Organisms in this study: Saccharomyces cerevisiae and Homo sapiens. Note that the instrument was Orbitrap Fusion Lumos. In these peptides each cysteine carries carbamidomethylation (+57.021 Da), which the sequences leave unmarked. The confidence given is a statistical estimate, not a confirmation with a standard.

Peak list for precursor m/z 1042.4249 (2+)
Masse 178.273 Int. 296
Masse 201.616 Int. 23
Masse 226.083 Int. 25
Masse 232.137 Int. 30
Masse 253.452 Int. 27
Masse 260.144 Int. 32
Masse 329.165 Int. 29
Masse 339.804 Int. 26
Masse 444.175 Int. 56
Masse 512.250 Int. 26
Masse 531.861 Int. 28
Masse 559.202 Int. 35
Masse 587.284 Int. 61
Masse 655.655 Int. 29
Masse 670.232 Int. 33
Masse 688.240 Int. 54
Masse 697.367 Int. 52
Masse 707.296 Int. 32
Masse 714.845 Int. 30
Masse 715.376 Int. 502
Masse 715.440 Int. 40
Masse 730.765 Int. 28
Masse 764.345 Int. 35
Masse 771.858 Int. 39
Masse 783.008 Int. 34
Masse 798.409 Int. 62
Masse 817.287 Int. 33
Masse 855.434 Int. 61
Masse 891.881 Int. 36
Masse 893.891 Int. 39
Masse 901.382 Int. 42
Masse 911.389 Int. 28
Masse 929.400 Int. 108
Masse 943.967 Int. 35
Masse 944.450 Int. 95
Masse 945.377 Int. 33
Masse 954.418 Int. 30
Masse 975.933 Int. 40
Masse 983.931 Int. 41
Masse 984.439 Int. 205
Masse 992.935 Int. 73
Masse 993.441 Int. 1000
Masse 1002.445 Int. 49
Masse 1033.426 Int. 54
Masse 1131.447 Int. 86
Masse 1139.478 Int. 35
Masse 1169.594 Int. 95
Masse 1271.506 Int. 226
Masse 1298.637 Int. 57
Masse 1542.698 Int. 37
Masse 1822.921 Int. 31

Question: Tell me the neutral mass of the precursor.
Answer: Neutral mass = 2 × (m/z − 1.00728) = 2082.835 Da.

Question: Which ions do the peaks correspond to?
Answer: b5 = 444.175; internal PREE = 512.250; b6 = 559.202; b7-18 = 670.232; b7 = 688.240; y6-18 = 697.367; y6 = 715.376; y14-98^2+ = 771.858; y7-98 = 798.409; b8 = 817.287; y8-98 = 855.434; b17-98^2+ = 891.881; y16-98^2+ = 893.891; b9 = 945.377; parent-98^2+ = 993.441; parent-18^2+ = 1033.426; b11 = 1131.447; y10 = 1139.478; y11-98 = 1169.594; b13-98 = 1271.506; y12-98 = 1298.637; y14-98 = 1542.698

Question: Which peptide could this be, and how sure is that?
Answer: AGAEDDEEKGEGT(ph)PREEGK
Est. probability: 99%
Not ruled out: none in contention

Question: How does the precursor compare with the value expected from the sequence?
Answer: By calculation the m/z is 1042.4262, which means an error of -1.3 ppm.

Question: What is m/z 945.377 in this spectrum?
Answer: m/z 945.377, ion b9, the first 9 residues (AGAEDDEEK), charge 1+.